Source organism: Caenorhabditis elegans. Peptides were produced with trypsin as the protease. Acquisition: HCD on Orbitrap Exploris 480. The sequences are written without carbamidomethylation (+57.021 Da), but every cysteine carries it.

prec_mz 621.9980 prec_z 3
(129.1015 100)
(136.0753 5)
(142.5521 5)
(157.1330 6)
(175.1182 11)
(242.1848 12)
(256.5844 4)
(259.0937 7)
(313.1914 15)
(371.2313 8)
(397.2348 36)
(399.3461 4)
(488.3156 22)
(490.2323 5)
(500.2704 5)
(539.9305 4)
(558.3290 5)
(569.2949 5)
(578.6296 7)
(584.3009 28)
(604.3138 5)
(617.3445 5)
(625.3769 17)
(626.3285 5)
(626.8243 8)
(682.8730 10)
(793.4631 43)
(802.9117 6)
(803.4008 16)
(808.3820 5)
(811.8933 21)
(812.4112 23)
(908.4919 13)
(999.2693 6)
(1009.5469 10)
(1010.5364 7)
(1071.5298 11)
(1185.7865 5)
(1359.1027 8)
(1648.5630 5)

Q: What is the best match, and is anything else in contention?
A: IKEELNQTDPAHSIIR
Match confidence: very likely

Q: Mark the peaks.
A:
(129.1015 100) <?>
(136.0753 5) <?>
(142.5521 5) <?>
(157.1330 6) <?>
(175.1182 11) <y1>
(242.1848 12) <b2>
(256.5844 4) <?>
(259.0937 7) <int(EE)>
(313.1914 15) <y5^2>
(371.2313 8) <b3>
(397.2348 36) <y7^2>
(399.3461 4) <?>
(488.3156 22) <y4>
(490.2323 5) <?>
(500.2704 5) <b4>
(539.9305 4) <?>
(558.3290 5) <?>
(569.2949 5) <y10^2>
(578.6296 7) <?>
(584.3009 28) <?>
(604.3138 5) <?>
(617.3445 5) <?>
(625.3769 17) <y5>
(626.3285 5) <y11^2>
(626.8243 8) <y11^2 iso1>
(682.8730 10) <y12^2>
(793.4631 43) <y7>
(802.9117 6) <y14-H2O^2>
(803.4008 16) <y14-NH3^2>
(808.3820 5) <?>
(811.8933 21) <?>
(812.4112 23) <?>
(908.4919 13) <y8>
(999.2693 6) <?>
(1009.5469 10) <y9>
(1010.5364 7) <?>
(1071.5298 11) <b9>
(1185.7865 5) <?>
(1359.1027 8) <?>
(1648.5630 5) <?>

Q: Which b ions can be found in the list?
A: b2, b3, b4 and b9.

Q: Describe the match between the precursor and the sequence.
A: The theoretical value, m/z 622.0023, yields a relative error of -6.9 ppm.

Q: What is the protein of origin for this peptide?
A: Survival of motor neuron-related-splicing factor 30 (tdrd-3, Q965Q9), residues 79 to 94.